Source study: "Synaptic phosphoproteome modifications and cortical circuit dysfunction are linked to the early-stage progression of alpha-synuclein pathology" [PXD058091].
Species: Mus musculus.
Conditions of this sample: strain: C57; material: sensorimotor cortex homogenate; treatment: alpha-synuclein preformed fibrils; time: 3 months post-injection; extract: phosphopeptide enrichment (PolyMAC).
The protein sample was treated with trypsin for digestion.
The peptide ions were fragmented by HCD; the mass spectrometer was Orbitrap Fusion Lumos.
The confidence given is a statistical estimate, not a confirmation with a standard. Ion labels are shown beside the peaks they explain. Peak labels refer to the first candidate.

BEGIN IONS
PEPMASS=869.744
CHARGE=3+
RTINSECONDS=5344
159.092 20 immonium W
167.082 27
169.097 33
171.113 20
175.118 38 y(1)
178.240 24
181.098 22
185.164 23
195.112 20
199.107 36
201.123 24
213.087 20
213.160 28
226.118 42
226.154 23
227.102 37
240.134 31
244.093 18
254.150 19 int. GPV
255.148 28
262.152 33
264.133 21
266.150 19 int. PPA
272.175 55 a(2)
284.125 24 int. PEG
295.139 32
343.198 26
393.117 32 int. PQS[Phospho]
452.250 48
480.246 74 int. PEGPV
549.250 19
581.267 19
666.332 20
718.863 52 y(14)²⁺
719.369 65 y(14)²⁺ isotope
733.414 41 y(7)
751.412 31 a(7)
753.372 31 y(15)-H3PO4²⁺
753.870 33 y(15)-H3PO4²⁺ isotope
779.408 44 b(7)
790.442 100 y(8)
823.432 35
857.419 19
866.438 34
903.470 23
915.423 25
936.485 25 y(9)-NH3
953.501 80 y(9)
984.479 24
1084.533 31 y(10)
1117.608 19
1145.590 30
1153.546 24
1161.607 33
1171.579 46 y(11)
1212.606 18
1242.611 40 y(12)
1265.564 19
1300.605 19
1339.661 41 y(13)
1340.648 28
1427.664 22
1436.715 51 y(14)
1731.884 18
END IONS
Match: WLPEGPVPQS[Phospho]PPASMYGSTGSLIR, 0.90
Mods: phosphorylation on S10
Intensity explained: 48%
Cleavages seen: 10 of 23
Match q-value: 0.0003
Neutral mass: 2606.210 Da
Residues whose order the peaks leave open: W1-V7, P8-S10, S18-I23